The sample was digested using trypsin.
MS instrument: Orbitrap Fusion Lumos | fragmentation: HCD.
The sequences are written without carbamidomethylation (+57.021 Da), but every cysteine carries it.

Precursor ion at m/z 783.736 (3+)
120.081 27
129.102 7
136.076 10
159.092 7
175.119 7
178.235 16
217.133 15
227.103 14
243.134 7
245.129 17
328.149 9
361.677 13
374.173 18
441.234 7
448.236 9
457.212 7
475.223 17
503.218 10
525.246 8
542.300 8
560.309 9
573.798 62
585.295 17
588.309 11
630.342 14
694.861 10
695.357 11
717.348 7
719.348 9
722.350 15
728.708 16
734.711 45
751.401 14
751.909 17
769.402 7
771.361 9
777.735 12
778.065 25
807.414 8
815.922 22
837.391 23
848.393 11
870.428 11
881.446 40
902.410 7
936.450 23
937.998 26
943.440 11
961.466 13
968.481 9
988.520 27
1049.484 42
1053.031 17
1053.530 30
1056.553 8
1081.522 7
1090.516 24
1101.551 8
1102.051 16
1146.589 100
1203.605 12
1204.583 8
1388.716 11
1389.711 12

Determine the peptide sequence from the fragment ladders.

The 3+ precursor ion, m/z 783.736, has neutral mass 2348.186 Da.

y series | from C-terminus | start H2O + H+ (19.018):
y1 175.119: +156.101 = R
y3 448.236: +273.117 = a gap that may be C(+57.02) + L/I, or S + W (this step gives no order)
y4 585.295: +137.059 = H
y5 722.350: +137.055 = H
y6 837.391: +115.041 = D
y7 936.450: +99.059 = V
y9 1146.589: +210.139 = a gap that may be L/I + P (this step gives no order)
y11 1388.716: +242.127 = a gap that may be E + L/I, or K + N (this step gives no order)
Mass difference, last y ion to MH+: 960.48 = a stretch of undetermined residues

b series read N-terminus first; origin at a proton (1.007):
b2 245.129: +244.122 = a gap that may be F + P, or L/I + M (this step gives no order)
b3 374.173: +129.044 = E
b4 475.223: +101.050 = T
b5 588.309: +113.086 = L/I
b6 719.348: +131.039 = M
b7 848.393: +129.045 = E
b8 961.466: +113.073 = L/I
b9 1090.516: +129.050 = E
b10 1203.605: +113.089 = L/I

Putting the steps together: {244.122}ETLMELEL{210.139}VDHH{273.117}R. This is not a full sequence. L stands for leucine or isoleucine, which have the same mass.

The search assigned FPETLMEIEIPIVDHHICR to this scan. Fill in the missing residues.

The gap of 244.122 is FP, calculated 244.121.
The gap of 210.139 is PI, calculated 210.137.
The gap of 273.117 is IC[Carbamidomethyl], calculated 273.115.
Peptide mass: 2348.166 Da (calculated).

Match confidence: 90%
Fragment annotation:
ion	m/z
y1	175.12
y3	448.24
y4	585.30
y5	722.35
y5(2+)	361.68
y6	837.39
y7	936.45
y9	1146.59
y9(2+)	573.80
y10(2+)	630.34
y11	1388.72
y11(2+)	694.86
y12(2+)	751.40
y13(2+)	815.92
y14(2+)	881.45
y15(2+)	938.00
y16(2+)	988.52
y17(2+)	1053.03
y18(2+)	1101.55
y18(3+)	734.71
b2	245.13
b3	374.17
b4	475.22
b5	588.31
b6	719.35
b7	848.39
b8	961.47
b9	1090.52
b10	1203.61
y13-NH3(2+)	807.41
b4-H2O	457.21
a2	217.13
a5	560.31
precursor-H2O(3+)	777.74
precursor-NH3(3+)	778.07
int. PE	227.10
int. EI	243.13
int. PETL	441.23
int. MEIE	503.22
Imm-F	120.08
y11(2+)+i	695.36
y12(2+)+i	751.91
y17(2+)+i	1053.53
y18(2+)+i	1102.05
y11+i	1389.71